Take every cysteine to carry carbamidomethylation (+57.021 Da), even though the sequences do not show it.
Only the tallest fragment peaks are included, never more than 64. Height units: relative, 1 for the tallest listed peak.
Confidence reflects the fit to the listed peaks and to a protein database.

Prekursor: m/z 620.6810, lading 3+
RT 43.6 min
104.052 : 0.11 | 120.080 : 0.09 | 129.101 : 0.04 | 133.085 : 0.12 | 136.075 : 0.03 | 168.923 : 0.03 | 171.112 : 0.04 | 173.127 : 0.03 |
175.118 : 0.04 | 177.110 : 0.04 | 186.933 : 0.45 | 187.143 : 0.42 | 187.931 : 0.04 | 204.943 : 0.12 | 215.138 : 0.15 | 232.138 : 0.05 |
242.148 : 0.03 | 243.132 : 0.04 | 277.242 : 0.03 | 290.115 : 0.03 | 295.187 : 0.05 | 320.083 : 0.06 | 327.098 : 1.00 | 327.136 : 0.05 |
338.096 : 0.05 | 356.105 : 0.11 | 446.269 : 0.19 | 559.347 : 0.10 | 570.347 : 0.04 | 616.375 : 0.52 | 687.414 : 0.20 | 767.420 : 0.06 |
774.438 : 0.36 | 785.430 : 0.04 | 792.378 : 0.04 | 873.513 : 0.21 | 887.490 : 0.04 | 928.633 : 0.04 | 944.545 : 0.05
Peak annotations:
175.118	y1 +R
232.138	y2 +G
446.269	y4 +TL
559.347	y5 +L
616.375	y6 +G
687.414	y7 +A
774.438	y8 +S
873.513	y9 +V
944.545	y10 +A
215.138	b2 +TI
570.347	b5 +LEL
785.430	b7 +QS
767.420	b7-H2O
187.143	a2
171.112	internal AV
242.148	internal LQ
243.132	internal LE
290.115	internal SMA
104.052	imm(M)
Interpretation: TILELQSMAVSAGLTLGR
Probability correct: 0.99
Bond coverage: 12 of 17; Organism: Vibrio cholerae; Measured neutral mass: 1859.021 Da; Order not shown by the fragments: T1-I2, L3-L5, Q6-S7, T15-L16

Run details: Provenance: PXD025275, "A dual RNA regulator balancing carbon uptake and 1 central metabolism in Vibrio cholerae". Sample origin: Vibrio cholerae O1 biovar El Tor str. N16961. Proteins were cut into peptides with trypsin. Instrument: Q Exactive Plus; fragmentation: HCD.